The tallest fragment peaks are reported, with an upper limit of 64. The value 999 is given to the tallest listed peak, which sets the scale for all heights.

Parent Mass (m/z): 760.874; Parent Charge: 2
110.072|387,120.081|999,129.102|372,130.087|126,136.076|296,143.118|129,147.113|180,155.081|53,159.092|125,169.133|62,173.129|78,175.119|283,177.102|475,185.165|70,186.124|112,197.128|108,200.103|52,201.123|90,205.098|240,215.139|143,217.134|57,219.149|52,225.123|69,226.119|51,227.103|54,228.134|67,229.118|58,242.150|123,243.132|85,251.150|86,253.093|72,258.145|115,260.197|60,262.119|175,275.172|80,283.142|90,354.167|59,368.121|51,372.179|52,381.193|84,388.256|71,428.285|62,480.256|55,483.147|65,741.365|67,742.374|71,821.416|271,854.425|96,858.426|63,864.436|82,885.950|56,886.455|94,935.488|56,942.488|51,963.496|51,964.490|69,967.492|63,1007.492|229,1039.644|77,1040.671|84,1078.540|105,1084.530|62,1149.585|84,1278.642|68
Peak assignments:
120.081	imm(F)
159.092	imm(W)
175.119	y1
215.139	a2
225.123	b2-H2O
243.132	b2
354.167	b3-H2O
372.179	b3
821.416	y7
1007.492	y8
1078.540	y9
1084.530	b10
1149.585	y10
Suggested sequence: ELEAAWGVEVFDR
Match confidence: 99%
Chemical formula: C69H101N17O22
Calculated monoisotopic mass: 1519.7307 Da
Backbone bonds with an ion: 7 of 12
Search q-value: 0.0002
Protein match: Putative GTP-binding protein 6 (GTPBP6, O43824)
Location: 188-200
Organism: Homo sapiens
Observed mass: 1519.733 Da
Order not shown by the fragments: E1-L2, G7-V10, F11-D12

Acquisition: Sample organism: Homo sapiens. Experimental condition: material: anti-Flag immunoprecipitate from whole-cell lysate; extract: Flag affinity pull-down, SDS-PAGE gel bands. Enzymatic digestion was performed using trypsin. Spectra from Q Exactive HF, fragmentation method HCD.